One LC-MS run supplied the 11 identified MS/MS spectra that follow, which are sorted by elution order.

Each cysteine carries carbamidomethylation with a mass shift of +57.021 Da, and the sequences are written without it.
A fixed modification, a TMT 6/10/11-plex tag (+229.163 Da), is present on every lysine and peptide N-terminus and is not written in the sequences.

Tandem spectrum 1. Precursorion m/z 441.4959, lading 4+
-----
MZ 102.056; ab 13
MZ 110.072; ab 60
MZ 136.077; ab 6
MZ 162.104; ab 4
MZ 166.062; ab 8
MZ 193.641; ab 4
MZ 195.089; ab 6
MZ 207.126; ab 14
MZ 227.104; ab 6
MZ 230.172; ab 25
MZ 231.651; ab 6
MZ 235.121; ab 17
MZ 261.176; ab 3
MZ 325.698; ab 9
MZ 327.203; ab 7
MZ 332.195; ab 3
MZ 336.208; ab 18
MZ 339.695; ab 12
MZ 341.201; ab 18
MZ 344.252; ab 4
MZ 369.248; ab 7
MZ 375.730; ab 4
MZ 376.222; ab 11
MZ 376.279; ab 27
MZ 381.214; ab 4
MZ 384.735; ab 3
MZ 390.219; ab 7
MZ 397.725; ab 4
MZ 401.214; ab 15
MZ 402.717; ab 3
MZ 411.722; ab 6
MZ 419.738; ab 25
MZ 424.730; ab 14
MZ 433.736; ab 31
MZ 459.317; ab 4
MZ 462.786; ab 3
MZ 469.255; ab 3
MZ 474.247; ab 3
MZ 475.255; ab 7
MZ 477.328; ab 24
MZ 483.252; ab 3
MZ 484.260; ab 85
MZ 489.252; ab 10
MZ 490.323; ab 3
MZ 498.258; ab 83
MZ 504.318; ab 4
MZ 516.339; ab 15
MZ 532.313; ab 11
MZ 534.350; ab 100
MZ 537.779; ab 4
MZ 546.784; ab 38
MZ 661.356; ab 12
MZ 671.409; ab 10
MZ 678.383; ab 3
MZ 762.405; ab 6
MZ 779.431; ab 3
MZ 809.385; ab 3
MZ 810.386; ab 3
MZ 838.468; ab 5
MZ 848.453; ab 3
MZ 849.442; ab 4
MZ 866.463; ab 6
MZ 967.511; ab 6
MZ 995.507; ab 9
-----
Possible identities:
- RYETSEPHGTK	99%
Identified fragments: 102.056 [immonium E], 110.072 [immonium H], 136.077 [immonium Y], 193.641 [b1^2], 195.089 [int(HG)], 207.126 [int(PH-CO)], 227.104 [int(EP)], 230.172 [whole tag], 235.121 [int(PH)], 327.203 [y4-H2O^2], 336.208 [y4^2], 339.695 [b3^2], 375.730 [y5-H2O^2], 376.222 [y5-NH3^2], 376.279 [y1], 381.214 [b4-H2O^2], 384.735 [y5^2], 390.219 [b4^2], 424.730 [b5-H2O^2], 433.736 [b5^2], 459.317 [y2-H2O], 477.328 [y2], 484.260 [y7-NH3^2], 489.252 [b6-H2O^2], 498.258 [b6^2], 516.339 [y3-H2O], 532.313 [b2-NH3], 534.350 [y3], 537.779 [b7-H2O^2], 546.784 [b7^2], 661.356 [b3-NH3], 671.409 [y4], 678.383 [b3], 762.405 [b4-NH3], 779.431 [b4], 838.468 [a5], 848.453 [b5-H2O], 849.442 [b5-NH3], 866.463 [b5], 967.511 [y7-NH3], 995.507 [b6]

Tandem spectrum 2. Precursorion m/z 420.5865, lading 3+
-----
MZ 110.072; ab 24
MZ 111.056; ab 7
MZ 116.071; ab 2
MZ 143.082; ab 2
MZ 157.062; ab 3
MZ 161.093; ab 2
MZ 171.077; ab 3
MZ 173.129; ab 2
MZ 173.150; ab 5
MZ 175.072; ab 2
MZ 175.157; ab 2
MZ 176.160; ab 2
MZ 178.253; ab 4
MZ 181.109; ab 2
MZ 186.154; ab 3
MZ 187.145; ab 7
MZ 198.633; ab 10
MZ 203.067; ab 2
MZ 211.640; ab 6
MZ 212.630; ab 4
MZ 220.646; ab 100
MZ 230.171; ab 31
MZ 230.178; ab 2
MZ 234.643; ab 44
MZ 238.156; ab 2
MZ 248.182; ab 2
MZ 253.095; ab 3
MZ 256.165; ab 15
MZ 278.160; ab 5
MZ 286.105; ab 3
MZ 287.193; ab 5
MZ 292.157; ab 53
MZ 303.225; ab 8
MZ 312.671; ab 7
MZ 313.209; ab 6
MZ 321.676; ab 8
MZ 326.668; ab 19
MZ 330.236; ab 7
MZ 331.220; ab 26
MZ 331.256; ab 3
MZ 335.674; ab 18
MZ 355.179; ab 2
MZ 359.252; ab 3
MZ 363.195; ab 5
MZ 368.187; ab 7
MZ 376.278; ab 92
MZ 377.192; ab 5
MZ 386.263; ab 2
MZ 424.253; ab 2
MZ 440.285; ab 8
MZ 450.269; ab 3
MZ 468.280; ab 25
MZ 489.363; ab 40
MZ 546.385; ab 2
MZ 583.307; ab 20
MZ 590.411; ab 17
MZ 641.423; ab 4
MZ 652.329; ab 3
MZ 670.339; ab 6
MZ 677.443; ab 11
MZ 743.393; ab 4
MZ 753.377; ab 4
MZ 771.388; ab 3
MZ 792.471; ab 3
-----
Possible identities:
- THDSTIK	99%
Identified fragments: 110.072 [immonium H], 175.072 [int(DS-CO)], 203.067 [int(DS)], 230.171 [whole tag], 234.643 [b2^2], 253.095 [int(HD)], 287.193 [y3-NH3^2], 292.157 [b3^2], 303.225 [a1], 326.668 [b4-H2O^2], 331.220 [b1], 335.674 [b4^2], 359.252 [y1-NH3], 376.278 [y1], 377.192 [b5-H2O^2], 440.285 [a2], 450.269 [b2-H2O], 468.280 [b2], 489.363 [y2], 583.307 [b3], 590.411 [y3], 652.329 [b4-H2O], 670.339 [b4], 677.443 [y4], 743.393 [a5], 753.377 [b5-H2O], 771.388 [b5], 792.471 [y5]

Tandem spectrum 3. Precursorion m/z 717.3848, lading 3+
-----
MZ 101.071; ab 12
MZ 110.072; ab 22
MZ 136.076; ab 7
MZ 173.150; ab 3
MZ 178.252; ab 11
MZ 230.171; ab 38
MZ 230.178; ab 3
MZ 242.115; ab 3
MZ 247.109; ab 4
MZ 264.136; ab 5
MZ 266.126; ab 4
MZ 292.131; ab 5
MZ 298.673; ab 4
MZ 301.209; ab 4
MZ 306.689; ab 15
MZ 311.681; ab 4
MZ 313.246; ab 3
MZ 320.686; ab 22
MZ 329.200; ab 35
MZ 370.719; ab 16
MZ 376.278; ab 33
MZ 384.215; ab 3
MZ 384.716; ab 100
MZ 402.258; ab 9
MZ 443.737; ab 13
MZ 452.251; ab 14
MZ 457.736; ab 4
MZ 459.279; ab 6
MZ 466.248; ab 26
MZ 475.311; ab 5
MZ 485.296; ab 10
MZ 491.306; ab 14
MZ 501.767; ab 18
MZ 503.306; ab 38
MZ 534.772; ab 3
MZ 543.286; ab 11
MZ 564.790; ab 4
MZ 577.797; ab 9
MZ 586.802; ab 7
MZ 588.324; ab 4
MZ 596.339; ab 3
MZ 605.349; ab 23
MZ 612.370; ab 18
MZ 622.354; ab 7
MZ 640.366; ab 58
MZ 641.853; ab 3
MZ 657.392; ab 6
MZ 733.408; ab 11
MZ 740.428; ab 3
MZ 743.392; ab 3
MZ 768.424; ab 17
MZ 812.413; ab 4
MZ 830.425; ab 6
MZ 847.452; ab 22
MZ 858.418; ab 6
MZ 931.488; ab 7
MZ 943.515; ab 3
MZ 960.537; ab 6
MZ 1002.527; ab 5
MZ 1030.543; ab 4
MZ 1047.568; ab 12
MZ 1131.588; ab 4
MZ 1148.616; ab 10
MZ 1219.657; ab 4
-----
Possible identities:
- ATTHQYATSLNQNDK	99%
Identified fragments: 101.071 [immonium Q], 110.072 [immonium H], 136.076 [immonium Y], 230.171 [whole tag], 264.136 [int(QY-CO)], 266.126 [int(HQ)], 292.131 [int(QY)], 301.209 [b1], 311.681 [b4-H2O^2], 320.686 [b4^2], 376.278 [y1], 384.716 [b5^2], 402.258 [b2], 457.736 [b6-NH3^2], 466.248 [b6^2], 475.311 [a3], 485.296 [b3-H2O], 491.306 [y2], 501.767 [b7^2], 503.306 [b3], 543.286 [b8-H2O^2], 586.802 [b9-H2O^2], 588.324 [y3-NH3], 605.349 [y3], 612.370 [a4], 622.354 [b4-H2O], 640.366 [b4], 733.408 [y4], 740.428 [a5], 768.424 [b5], 830.425 [b13^2], 847.452 [y5], 931.488 [b6], 943.515 [y6-NH3], 960.537 [y6], 1002.527 [b7], 1030.543 [y7-NH3], 1047.568 [y7], 1131.588 [y8-NH3], 1148.616 [y8], 1219.657 [y9]

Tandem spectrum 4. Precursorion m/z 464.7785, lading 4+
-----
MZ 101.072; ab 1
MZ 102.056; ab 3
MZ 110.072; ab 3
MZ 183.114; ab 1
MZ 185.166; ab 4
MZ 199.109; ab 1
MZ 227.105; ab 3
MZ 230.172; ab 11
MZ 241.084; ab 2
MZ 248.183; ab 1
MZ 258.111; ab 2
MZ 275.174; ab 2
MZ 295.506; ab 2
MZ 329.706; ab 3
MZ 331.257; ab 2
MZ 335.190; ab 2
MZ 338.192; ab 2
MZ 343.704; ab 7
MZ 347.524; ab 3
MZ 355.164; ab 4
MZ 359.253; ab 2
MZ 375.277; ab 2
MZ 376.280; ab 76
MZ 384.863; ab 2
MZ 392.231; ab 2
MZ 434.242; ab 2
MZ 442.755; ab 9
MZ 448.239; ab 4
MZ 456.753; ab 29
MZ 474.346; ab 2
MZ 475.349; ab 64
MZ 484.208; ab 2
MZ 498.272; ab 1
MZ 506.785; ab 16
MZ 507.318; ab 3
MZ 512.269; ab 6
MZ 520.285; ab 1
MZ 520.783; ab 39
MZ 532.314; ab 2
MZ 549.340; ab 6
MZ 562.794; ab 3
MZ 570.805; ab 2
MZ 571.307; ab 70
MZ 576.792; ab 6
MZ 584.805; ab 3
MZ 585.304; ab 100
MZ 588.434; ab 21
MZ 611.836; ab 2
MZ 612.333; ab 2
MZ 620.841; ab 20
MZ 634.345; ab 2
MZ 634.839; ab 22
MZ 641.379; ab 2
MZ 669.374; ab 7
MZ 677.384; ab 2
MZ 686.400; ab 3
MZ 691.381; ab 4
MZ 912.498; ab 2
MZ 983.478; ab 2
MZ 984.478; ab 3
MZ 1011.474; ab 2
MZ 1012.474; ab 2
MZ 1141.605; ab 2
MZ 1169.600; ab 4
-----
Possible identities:
- YRHPEQEVLVK	99%
Identified fragments: 101.072 [immonium Q], 102.056 [immonium E], 110.072 [immonium H], 199.109 [int(PE-CO)], 227.105 [int(PE)], 230.172 [whole tag], 258.111 [int(EQ)], 275.174 [b2^2], 335.190 [b3-NH3^2], 343.704 [b3^2], 347.524 [b6^3], 355.164 [int(PEQ)], 359.253 [y1-NH3], 376.280 [y1], 392.231 [b4^2], 448.239 [b5-NH3^2], 456.753 [b5^2], 475.349 [y2], 484.208 [int(PEQE)], 512.269 [b6-NH3^2], 520.783 [b6^2], 532.314 [b2-NH3], 549.340 [b2], 576.792 [b7-NH3^2], 585.304 [b7^2], 588.434 [y3], 634.839 [b8^2], 669.374 [b3-NH3], 686.400 [b3], 691.381 [b9^2], 912.498 [b5], 1141.605 [a7], 1169.600 [b7]

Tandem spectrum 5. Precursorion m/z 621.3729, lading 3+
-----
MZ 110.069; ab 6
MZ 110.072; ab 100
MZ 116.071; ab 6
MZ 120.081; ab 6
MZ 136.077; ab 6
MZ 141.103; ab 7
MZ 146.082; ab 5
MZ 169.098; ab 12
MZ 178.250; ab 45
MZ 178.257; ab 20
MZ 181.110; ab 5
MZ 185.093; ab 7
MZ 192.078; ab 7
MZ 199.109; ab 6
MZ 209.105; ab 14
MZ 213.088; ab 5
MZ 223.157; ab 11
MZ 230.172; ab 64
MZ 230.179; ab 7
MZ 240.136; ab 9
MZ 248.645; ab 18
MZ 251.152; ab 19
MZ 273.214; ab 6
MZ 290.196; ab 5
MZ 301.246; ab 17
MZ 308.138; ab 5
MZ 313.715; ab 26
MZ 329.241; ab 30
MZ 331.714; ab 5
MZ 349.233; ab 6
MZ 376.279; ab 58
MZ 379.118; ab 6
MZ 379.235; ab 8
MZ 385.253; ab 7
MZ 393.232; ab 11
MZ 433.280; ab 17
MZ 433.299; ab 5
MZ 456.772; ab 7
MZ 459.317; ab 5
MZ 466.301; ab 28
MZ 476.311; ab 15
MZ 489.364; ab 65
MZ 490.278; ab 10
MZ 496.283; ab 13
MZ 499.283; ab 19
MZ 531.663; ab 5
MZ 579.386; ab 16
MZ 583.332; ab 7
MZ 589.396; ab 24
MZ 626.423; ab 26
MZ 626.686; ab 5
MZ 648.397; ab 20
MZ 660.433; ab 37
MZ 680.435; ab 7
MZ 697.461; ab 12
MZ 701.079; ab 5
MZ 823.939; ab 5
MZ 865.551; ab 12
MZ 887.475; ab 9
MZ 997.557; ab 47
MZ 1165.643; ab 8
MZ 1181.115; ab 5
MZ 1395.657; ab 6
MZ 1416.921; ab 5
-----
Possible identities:
- VHLTTTDPAAHLK	99%
Identified fragments: 110.072 [immonium H], 141.103 [int(PA-CO)], 169.098 [int(PA)], 181.110 [int(AH-CO)], 185.093 [int(DP-CO)], 209.105 [int(AH)], 213.088 [int(DP)], 223.157 [int(HL-CO)], 230.172 [whole tag], 240.136 [int(PAA)], 251.152 [int(HL)], 290.196 [b3^2], 301.246 [a1], 313.715 [y3^2], 329.241 [b1], 331.714 [b4-H2O^2], 349.233 [y4^2], 376.279 [y1], 433.280 [y6^2], 466.301 [b2], 489.364 [y2], 490.278 [b7-H2O^2], 499.283 [b7^2], 579.386 [b3], 583.332 [b9^2], 626.423 [y3], 680.435 [b4], 697.461 [y4], 865.551 [y6], 997.557 [b7], 1165.643 [b9]

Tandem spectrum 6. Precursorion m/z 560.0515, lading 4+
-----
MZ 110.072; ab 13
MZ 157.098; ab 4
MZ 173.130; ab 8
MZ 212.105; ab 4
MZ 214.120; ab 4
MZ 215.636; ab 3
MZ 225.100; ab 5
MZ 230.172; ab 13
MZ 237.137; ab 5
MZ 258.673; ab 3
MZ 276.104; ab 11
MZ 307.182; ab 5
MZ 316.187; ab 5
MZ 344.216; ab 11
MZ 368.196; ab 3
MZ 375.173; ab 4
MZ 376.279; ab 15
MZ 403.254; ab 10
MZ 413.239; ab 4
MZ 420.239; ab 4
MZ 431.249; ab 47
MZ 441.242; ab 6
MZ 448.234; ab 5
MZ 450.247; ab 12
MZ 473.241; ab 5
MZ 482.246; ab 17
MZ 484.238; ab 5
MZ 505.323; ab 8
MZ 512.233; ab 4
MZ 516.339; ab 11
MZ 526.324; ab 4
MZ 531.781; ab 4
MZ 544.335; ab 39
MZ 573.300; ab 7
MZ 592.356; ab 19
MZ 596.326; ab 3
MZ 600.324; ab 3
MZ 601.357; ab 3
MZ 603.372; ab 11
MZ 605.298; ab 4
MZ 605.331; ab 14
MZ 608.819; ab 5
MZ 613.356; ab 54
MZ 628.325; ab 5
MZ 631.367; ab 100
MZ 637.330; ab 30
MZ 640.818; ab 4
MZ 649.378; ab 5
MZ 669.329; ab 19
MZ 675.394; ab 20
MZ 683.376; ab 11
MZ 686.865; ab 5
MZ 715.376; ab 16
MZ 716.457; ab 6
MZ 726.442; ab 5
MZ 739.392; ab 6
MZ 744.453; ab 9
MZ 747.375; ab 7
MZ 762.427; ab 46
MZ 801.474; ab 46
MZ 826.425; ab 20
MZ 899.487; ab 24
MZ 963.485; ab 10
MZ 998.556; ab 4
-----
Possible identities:
- NSLSIGVGAM(ox)VHSM(ox)SEK	99%
Identified fragments: 110.072 [immonium H], 157.098 [int(GV)], 214.120 [int(GVG)], 225.100 [int(HS)], 230.172 [whole tag], 237.137 [int(VH)], 276.104 [int(GAM(ox))], 344.216 [b1], 375.173 [int(VGAM(ox))], 376.279 [y1], 403.254 [a2], 413.239 [b2-H2O], 431.249 [b2], 450.247 [y6-CH4SO^2], 473.241 [y6-H2O^2], 482.246 [y6^2], 505.323 [y2], 516.339 [a3], 526.324 [b3-H2O], 531.781 [y7^2], 544.335 [b3], 573.300 [y8-CH4SO^2], 592.356 [y3], 603.372 [a4], 605.298 [y8^2], 608.819 [y9-CH4SO^2], 613.356 [b4-H2O], 631.367 [b4], 637.330 [y10-CH4SO^2], 640.818 [y9^2], 669.329 [y10^2], 675.394 [y4-CH4SO], 715.376 [y12-CH4SO^2], 716.457 [a5], 726.442 [b5-H2O], 739.392 [y4], 744.453 [b5], 747.375 [y12^2], 762.427 [y5-CH4SO], 801.474 [b6], 826.425 [y5], 899.487 [y6-CH4SO], 963.485 [y6], 998.556 [y7-CH4SO]

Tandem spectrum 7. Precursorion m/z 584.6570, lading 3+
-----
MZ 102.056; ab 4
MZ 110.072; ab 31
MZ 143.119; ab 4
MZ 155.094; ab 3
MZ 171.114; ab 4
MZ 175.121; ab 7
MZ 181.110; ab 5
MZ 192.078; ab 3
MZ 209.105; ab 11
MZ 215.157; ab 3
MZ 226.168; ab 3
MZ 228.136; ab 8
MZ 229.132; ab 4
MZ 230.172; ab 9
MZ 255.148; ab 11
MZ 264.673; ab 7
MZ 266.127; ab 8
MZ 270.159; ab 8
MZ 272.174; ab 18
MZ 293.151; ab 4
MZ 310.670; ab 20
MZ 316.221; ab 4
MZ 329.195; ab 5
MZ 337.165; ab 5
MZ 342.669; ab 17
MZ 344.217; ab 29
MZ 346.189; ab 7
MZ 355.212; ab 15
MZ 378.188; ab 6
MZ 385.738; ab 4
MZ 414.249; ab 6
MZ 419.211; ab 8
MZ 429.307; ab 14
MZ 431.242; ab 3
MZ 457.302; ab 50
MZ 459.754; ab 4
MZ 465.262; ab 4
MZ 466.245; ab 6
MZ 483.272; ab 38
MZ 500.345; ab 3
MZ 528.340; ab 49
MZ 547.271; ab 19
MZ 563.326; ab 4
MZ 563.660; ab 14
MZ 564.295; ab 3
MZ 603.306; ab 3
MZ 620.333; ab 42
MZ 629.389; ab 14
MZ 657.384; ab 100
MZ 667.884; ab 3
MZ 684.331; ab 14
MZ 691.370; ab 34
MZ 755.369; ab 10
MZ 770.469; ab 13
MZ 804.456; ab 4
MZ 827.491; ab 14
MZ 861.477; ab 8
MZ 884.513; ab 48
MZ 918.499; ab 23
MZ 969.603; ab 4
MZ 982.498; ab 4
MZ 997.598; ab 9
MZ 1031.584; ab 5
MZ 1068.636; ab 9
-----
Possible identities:
- NIAELGGLAHQM(ox)PR	99%
Identified fragments: 102.056 [immonium E], 110.072 [immonium H], 143.119 [int(LG-CO)], 171.114 [int(LG)], 175.121 [y1], 181.110 [int(AH-CO)], 209.105 [int(AH)], 228.136 [int(LGG)], 230.172 [whole tag], 255.148 [y2-NH3], 266.127 [int(HQ)], 272.174 [y2], 310.670 [y5-CH4SO^2], 316.221 [a1], 337.165 [int(AHQ)], 342.669 [y5^2], 344.217 [b1], 346.189 [y6-CH4SO^2], 355.212 [y3-CH4SO], 378.188 [y6^2], 419.211 [y3], 429.307 [a2], 457.302 [b2], 483.272 [y4-CH4SO], 500.345 [a3], 528.340 [b3], 547.271 [y4], 563.326 [parent-CH4SO^3], 620.333 [y5-CH4SO], 629.389 [a4], 657.384 [b4], 684.331 [y5], 691.370 [y6-CH4SO], 755.369 [y6], 770.469 [b5], 804.456 [y7-CH4SO], 827.491 [b6], 861.477 [y8-CH4SO], 884.513 [b7], 918.499 [y9-CH4SO], 969.603 [a8], 982.498 [y9], 997.598 [b8], 1031.584 [y10-CH4SO], 1068.636 [b9]

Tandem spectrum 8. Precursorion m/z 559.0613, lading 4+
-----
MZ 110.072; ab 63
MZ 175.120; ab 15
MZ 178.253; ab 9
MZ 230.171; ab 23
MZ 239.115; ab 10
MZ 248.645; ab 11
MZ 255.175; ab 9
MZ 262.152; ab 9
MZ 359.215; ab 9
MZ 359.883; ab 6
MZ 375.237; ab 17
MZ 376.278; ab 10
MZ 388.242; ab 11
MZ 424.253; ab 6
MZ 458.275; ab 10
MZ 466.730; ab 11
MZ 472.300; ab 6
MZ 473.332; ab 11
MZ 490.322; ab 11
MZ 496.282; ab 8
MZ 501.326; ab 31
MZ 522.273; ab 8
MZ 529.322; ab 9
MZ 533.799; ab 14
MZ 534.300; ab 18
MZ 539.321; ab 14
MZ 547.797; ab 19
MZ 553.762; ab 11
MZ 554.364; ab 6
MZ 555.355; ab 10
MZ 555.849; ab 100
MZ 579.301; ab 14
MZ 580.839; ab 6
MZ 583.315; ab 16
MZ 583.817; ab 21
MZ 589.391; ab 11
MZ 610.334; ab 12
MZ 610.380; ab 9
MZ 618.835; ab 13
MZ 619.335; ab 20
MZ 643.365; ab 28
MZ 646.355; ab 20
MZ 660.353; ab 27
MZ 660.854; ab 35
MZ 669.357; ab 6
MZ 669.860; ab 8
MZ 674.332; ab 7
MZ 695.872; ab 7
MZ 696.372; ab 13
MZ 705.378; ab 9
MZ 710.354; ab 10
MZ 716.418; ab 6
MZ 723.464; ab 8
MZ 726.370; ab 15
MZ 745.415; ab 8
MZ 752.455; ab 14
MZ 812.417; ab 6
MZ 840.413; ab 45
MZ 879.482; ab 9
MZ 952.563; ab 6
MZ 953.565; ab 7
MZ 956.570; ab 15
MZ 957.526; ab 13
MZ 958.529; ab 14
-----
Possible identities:
- TGIPM(ox)VATNDVHYVNK	90%
Identified fragments: 110.072 [immonium H], 230.171 [whole tag], 376.278 [y1], 388.242 [b2], 473.332 [a3], 490.322 [y2], 501.326 [b3], 589.391 [y3], 745.415 [b5], 752.455 [y4]

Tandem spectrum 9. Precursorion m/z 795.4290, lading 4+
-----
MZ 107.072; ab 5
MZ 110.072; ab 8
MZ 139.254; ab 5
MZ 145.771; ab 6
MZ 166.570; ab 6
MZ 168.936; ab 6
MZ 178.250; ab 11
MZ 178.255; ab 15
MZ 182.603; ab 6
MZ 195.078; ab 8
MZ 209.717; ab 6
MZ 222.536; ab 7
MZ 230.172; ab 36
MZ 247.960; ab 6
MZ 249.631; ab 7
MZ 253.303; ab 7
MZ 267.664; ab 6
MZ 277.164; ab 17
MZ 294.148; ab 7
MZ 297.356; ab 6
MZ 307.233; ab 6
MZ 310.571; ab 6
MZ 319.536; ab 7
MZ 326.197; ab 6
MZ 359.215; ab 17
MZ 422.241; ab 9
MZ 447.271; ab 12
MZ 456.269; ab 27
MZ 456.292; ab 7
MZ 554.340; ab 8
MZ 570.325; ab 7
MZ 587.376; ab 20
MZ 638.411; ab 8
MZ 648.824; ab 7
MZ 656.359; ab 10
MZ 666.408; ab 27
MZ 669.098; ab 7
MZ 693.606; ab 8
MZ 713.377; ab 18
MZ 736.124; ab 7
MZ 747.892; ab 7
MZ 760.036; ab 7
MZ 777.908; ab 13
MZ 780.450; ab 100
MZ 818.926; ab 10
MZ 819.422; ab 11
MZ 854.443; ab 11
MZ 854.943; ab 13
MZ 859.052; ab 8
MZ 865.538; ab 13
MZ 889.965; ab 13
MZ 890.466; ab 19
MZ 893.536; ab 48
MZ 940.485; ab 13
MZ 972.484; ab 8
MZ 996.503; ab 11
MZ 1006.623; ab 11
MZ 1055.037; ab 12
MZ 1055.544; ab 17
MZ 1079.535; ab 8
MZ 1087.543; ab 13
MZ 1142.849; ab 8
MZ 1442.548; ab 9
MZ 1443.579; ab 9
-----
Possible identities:
- EPPLNLITQTAAM(ox)QNSSHQERPNK	90%
Identified fragments: 110.072 [immonium H], 230.172 [whole tag], 359.215 [b1], 422.241 [int(PPLN)], 456.269 [b2], 587.376 [y3], 638.411 [a4], 656.359 [y9^2], 666.408 [b4], 713.377 [y10^2], 780.450 [b5], 865.538 [a6], 893.536 [b6], 940.485 [y15-CH4SO^2], 972.484 [y15^2], 1006.623 [b7]

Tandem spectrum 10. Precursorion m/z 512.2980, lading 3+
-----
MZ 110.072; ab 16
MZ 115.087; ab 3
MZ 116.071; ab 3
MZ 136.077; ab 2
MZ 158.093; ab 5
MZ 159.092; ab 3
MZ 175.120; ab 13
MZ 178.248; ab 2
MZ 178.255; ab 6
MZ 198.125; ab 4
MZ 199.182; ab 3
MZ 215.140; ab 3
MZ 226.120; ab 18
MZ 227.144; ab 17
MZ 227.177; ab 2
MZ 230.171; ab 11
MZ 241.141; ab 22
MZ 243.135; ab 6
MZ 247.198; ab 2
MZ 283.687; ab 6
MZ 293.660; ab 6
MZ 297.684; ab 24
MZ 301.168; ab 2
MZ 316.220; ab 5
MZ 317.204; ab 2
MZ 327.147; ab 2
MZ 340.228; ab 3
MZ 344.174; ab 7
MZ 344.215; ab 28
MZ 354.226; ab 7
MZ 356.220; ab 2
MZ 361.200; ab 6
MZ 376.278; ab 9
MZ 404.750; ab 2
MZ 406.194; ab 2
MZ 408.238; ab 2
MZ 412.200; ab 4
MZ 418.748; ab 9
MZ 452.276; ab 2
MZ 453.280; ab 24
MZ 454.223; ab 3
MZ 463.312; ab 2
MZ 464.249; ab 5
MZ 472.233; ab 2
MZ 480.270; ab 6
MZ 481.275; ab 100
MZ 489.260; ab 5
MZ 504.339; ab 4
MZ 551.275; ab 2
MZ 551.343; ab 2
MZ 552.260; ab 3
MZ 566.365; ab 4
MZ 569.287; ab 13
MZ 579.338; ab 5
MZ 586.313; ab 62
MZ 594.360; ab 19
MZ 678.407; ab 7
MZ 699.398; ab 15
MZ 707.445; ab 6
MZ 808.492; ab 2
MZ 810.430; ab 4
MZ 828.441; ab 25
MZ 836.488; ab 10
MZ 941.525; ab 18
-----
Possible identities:
- NHLLEIPQWR	99%
Identified fragments: 110.072 [immonium H], 158.093 [y1-NH3], 159.092 [immonium W], 175.120 [y1], 198.125 [int(PQ-CO)], 199.182 [int(LL-CO)], 215.140 [int(LE-CO)], 226.120 [int(PQ)], 227.177 [int(LL)], 230.171 [whole tag], 241.141 [b2^2], 243.135 [int(LE)], 293.660 [y4^2], 297.684 [b3^2], 316.220 [a1], 344.174 [y2-NH3], 344.215 [b1], 354.226 [b4^2], 356.220 [int(LLE)], 361.200 [y2], 412.200 [int(PQW)], 418.748 [b5^2], 453.280 [a2], 464.249 [b2-NH3], 472.233 [y3-NH3], 481.275 [b2], 489.260 [y3], 566.365 [a3], 569.287 [y4-NH3], 579.338 [b8-NH3^2], 586.313 [y4], 594.360 [b3], 699.398 [y5], 707.445 [b4], 808.492 [a5], 810.430 [y6-H2O], 828.441 [y6], 836.488 [b5], 941.525 [y7]

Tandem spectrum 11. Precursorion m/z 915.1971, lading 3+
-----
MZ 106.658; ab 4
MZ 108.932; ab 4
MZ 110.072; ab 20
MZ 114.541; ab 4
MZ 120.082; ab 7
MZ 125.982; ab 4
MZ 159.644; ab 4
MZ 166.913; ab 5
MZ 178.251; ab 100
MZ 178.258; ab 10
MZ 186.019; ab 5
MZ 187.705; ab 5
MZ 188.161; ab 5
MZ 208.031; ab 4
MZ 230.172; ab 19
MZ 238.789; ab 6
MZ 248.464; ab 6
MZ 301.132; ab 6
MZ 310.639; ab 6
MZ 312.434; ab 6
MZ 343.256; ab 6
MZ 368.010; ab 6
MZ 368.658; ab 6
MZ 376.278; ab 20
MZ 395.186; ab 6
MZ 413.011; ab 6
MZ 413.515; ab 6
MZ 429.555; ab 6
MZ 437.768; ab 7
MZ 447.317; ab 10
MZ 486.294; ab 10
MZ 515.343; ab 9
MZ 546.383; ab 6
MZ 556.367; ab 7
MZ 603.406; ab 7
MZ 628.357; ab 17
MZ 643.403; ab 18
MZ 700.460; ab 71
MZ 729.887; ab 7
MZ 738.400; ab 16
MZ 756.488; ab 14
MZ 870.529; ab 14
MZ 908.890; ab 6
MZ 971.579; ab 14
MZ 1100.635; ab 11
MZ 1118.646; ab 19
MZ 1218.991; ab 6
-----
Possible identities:
- ITAQLNTFHYGVIDQIPGVAK	99%
Identified fragments: 110.072 [immonium H], 120.082 [immonium F], 230.172 [whole tag], 301.132 [int(HY)], 343.256 [b1], 376.278 [y1], 447.317 [y2], 515.343 [b3], 546.383 [y3], 603.406 [y4], 628.357 [b9^2], 643.403 [b4], 700.460 [y5], 729.887 [b11-NH3^2], 738.400 [b11^2], 756.488 [b5], 870.529 [b6], 971.579 [b7], 1100.635 [b8-H2O], 1118.646 [b8]

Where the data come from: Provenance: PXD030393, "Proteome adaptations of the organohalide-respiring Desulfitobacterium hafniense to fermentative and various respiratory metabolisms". Origin (species): Desulfitobacterium hafniense DCB-2. Cleavage enzyme: trypsin. Instrument: Orbitrap Fusion Lumos (fragmentation by HCD).